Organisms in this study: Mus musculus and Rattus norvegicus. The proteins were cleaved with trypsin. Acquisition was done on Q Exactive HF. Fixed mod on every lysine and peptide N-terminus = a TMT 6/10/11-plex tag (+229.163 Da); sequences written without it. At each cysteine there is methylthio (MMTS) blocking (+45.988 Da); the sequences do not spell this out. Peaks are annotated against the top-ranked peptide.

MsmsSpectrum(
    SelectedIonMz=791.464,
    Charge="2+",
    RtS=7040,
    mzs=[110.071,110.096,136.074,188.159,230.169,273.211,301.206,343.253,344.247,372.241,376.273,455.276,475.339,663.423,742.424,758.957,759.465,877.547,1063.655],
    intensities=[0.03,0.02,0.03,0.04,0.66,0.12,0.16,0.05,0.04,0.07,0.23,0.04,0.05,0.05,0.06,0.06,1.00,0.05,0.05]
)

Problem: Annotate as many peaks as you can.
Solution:
mz,ion
376.273,y1 +K
475.339,y2 +V
663.423,y4 +TS
877.547,y6 +TL
1063.655,y8 +SV
301.206,b1 +A
372.241,b2 +A
759.465,y5-17
455.276,b3-64
742.424,b6-64
273.211,a1
344.247,a2
230.169,tag ion

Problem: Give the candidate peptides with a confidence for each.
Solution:
1) AAM(ox)SVTLTSVK | almost certain